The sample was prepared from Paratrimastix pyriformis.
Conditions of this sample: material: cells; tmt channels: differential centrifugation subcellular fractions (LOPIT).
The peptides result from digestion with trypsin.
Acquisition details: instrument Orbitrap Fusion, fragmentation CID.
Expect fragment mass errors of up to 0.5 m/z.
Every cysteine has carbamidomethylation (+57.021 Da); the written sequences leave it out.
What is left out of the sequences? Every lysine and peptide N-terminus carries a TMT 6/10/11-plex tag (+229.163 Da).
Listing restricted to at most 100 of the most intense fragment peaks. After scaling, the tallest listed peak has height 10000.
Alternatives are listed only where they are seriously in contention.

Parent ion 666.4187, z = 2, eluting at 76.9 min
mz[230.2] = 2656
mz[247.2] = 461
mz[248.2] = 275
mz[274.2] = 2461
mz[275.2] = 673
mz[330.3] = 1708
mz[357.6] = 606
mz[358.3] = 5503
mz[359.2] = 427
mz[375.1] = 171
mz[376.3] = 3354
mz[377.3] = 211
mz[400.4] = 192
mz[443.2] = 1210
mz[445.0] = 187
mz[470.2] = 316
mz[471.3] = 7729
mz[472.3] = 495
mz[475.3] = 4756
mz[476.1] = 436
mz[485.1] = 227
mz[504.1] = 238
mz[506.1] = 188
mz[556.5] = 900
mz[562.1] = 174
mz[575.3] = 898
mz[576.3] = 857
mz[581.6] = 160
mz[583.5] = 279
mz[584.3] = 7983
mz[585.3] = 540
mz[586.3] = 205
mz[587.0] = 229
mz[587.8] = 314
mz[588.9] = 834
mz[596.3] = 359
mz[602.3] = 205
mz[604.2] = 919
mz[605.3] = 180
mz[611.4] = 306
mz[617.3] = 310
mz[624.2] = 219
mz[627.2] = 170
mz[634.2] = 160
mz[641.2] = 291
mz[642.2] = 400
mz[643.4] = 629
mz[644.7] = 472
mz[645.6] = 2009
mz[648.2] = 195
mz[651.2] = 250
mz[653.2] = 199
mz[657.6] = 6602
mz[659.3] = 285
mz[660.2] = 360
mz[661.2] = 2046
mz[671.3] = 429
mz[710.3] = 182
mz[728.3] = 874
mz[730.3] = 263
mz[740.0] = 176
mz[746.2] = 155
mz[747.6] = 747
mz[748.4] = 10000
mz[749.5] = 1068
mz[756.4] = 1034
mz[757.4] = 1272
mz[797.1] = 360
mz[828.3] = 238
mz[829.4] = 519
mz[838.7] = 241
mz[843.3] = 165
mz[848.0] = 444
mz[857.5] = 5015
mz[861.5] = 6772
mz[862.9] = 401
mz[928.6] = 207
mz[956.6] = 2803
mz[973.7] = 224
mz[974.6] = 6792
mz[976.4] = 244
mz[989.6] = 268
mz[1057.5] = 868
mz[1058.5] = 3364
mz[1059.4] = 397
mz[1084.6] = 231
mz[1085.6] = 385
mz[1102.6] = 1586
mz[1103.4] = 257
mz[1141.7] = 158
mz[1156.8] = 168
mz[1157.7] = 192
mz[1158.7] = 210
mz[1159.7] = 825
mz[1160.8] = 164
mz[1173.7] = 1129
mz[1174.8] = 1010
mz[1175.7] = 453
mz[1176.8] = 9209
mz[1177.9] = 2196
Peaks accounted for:
| m/z | ion |
|---|---|
| 376.3 | y1 |
| 475.3 | y2 |
| 604.2 | y3 |
| 661.2 | y4 |
| 748.4 | y5 |
| 861.5 | y6 |
| 974.6 | y7 |
| 358.3 | b1 |
| 471.3 | b2 |
| 584.3 | b3 |
| 671.3 | b4 |
| 728.3 | b5 |
| 857.5 | b6 |
| 956.6 | b7 |
| 330.3 | a1 |
| 443.2 | a2 |
| 556.5 | a3 |
| 928.6 | a7 |
| 657.6 | parent-H2O²⁺ |
| 377.3 | y1 isotope |
| 472.3 | b2 isotope |
| 476.1 | y2 isotope |
| 585.3 | b3 isotope |
| 605.3 | y3 isotope |
| 749.5 | y5 isotope |
Likeliest peptide: QLISGEVK
Confidence: high, 99%
Mods: only the fixed ones; Error: +0.2 ppm; Bonds covered: 7 of 7; Neutral mass: 1330.823 Da; Stretches of unproven order: none